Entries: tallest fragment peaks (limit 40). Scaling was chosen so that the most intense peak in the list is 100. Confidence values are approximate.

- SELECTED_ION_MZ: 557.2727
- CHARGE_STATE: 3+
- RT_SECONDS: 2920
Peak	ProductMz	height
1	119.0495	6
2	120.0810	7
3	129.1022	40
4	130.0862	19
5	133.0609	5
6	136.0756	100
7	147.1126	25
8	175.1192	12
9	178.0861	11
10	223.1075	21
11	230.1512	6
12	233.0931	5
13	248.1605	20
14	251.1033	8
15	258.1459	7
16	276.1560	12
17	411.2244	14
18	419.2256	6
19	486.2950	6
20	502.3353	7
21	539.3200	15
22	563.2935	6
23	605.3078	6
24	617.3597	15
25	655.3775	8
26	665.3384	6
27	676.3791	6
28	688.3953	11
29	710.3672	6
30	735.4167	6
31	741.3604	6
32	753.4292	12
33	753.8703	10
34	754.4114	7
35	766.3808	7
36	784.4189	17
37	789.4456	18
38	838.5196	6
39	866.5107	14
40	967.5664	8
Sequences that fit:
1. YSAELHVAH[Carbamidomethyl]WNSAK	doubtful, 20%
2. YSAELH[Carbamidomethyl]VAHWNSAK	doubtful, 15%
Same sequence; the site is what is uncertain.
Precursor neutral mass: 1668.796 Da
Fragment assignments (best match): y1 at 147.11, y4 at 419.23, y5 at 605.31, y12²⁺ at 710.37, y13²⁺ at 753.87, b2 at 251.10, y1-H2O at 129.10, y1-NH3 at 130.09, b2-H2O at 233.09, a2 at 223.11, imm. Y at 136.08

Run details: Sample: Homo sapiens. Experimental condition: material: wound fluid; clinical group: fingertip amputation wound; treatment: silicone finger cap. Digestion protease: trypsin. Measured on Q Exactive HF.